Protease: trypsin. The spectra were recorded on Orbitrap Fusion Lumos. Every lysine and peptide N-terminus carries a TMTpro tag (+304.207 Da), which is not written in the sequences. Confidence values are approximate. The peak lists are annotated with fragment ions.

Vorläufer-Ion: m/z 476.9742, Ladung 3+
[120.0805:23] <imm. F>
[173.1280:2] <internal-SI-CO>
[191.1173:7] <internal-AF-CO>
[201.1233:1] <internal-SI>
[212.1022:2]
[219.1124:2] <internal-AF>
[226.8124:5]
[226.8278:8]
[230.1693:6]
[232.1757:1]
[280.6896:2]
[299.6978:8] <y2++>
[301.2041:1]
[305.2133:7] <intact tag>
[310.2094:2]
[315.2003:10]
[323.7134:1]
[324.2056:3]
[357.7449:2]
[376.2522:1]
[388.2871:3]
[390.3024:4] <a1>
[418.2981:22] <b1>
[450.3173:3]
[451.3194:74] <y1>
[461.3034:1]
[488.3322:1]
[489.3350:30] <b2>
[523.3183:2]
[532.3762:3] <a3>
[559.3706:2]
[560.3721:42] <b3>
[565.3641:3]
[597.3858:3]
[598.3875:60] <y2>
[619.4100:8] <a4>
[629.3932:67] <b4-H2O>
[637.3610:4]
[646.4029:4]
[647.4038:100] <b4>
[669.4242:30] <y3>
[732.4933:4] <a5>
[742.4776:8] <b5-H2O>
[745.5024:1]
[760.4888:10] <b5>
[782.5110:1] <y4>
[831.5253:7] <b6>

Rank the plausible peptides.
LAASIAFK
Certainty: high, 99%
Runners-up: none

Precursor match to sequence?
Using the theoretical m/z of 476.9739, one obtains an error of +0.7 ppm.

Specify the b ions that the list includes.
b1, b2, b3, b4, b5 and b6.

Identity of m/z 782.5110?
The ion observed at m/z 782.5110 is y4. It represents the last 4 residues (IAFK), charge 1+.

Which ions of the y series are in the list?
y1, y2, y3 and y4.